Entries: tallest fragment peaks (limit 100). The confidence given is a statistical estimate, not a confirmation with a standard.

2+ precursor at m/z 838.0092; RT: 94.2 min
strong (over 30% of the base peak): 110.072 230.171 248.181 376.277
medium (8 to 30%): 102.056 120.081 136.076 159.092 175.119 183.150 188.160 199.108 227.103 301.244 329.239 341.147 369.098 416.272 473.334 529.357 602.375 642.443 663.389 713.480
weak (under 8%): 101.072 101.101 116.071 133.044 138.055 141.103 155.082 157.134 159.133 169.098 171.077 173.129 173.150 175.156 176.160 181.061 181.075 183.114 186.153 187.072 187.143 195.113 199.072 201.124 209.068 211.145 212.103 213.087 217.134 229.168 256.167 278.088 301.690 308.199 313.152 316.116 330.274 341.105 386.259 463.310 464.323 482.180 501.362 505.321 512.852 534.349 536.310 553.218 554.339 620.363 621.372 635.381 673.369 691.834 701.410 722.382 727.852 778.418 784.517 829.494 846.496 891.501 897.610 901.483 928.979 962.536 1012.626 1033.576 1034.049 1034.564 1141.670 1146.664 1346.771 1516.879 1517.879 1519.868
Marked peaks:
y1 +K(tmt)	376.277
y2 +S	463.310
y3 +A	534.349
y4 +E	663.389
y5 +D	778.418
y6 +I	891.501
y7 +A	962.536
y8 +A	1033.576
y9 +L	1146.664
y11 +SI	1346.771
b1 +(tmt)-V	329.239
b2 +S	416.272
b3 +I	529.357
b4 +L	642.443
b5 +A	713.480
b6 +A	784.517
b8 +ID	1012.626
b9 +E	1141.670
y10-H2O++	621.372
a1	301.244
a3	501.362
precursor-NH3++	829.494
LAA internal	256.167
DEA internal	316.116
immonium E	102.056
whole tag	230.171
Likeliest peptide: (tmt)-VSILAAIDEASK(tmt)
Certainty: 0.99
Calculated monoisotopic mass: 1673.9969 Da | Precursor error: +4.1 ppm | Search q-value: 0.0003 | Protein: Apolipoprotein A-I (APOA1, P15497) | Residues: 249-260 | Neutral mass: 1674.004 Da | Order not shown by the fragments: none

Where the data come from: The sample comes from Bos taurus. Sample details: material: serum. Protein digestion was performed with trypsin. MS used: Q Exactive.